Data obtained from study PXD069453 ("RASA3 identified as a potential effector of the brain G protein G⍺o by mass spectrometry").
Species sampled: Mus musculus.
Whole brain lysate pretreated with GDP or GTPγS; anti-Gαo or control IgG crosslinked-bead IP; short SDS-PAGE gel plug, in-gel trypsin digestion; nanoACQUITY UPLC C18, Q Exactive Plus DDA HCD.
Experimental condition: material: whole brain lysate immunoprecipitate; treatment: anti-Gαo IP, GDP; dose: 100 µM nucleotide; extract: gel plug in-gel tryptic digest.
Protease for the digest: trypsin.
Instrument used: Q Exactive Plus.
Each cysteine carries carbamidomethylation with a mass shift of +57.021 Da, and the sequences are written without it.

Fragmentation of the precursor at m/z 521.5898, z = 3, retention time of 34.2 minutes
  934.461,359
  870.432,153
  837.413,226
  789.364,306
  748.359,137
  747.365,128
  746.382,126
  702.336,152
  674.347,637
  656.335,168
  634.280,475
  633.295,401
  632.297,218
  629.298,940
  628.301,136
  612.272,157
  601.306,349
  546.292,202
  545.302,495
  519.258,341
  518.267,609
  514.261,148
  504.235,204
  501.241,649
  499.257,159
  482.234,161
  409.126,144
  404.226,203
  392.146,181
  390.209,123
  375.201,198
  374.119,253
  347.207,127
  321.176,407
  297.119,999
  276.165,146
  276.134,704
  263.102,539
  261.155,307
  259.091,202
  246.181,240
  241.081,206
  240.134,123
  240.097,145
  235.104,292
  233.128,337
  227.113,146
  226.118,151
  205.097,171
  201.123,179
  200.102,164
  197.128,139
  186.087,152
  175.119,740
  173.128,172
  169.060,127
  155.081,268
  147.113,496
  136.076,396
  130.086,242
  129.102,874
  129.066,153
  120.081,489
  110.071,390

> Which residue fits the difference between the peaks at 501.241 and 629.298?
The two peaks differ by 128.057; this matches glutamine (Q), residue mass 128.059.

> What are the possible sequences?
SREQQPYEGNINK
How sure: 99%

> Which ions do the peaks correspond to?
[(629.30, "b5"), (129.10, "y1-18"), (501.24, "b4"), (674.35, "y6"), (147.11, "y1"), (545.30, "y5"), (136.08, "Y immonium"), (934.46, "y8"), (601.31, "a5"), (261.16, "y2"), (130.09, "y1-17"), (837.41, "y7"), (656.34, "y6-18"), (612.27, "b5-17"), (227.11, "b2-17")]